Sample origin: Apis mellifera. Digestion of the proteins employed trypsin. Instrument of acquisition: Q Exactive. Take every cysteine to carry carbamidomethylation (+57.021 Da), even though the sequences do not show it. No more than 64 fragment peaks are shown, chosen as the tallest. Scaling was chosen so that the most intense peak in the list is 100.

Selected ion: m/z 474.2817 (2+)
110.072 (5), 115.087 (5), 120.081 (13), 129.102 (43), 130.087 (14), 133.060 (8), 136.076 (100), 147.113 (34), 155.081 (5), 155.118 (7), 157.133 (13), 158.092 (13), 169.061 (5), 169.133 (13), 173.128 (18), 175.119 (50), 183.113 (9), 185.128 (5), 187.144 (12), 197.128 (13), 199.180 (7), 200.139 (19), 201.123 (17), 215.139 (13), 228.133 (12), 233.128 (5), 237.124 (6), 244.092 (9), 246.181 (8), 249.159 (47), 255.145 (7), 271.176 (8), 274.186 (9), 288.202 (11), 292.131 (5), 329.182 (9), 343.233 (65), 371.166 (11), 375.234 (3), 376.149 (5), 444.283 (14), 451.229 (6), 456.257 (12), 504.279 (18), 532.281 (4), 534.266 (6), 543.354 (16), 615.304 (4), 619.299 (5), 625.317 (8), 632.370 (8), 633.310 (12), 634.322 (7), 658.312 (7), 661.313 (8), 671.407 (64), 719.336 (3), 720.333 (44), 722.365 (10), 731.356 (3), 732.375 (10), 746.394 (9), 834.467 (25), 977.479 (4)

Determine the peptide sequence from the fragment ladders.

For the precursor at m/z 474.2817 in charge state 2+, the neutral mass is 946.549 Da.

y ions, from the C-terminus, starting at water plus a proton (19.018):
y1 147.113: +128.095 = K
y2 246.181: +99.068 = V
y3 343.233: +97.052 = P
y4 444.283: +101.050 = T
y5 543.354: +99.071 = V
y ion 671.407: +128.053 = possibly Q, or A + G
y ion 834.467: +163.060 = Y
Remainder from the last y ion to MH+: 113.09 = L/I

The steps fix LY<gap 128.053>VTPVK, where a mass stands for residues that they leave open. Leu and Ile weigh the same, so both are written L.

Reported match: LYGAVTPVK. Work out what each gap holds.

GA accounts for the 128.053 gap (calc. 128.059).
Its calculated mass is 946.549 Da, and the precursor gives 946.549.

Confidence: firm
Interpreted peaks: y1-H2O (129.102), y1-NH3 (130.087), immonium Y (136.076), y1 (147.113), PV-CO internal (169.133), VT-CO internal (173.128), VT-H2O internal (183.113), PV internal (197.128), VT internal (201.123), GAV internal (228.133), y2 (246.181), a2 (249.159), YGA internal (292.131), GAVT internal (329.182), y3 (343.233), y4 (444.283), b5 (504.279), y5 (543.354), y7 (671.407), y8 (834.467)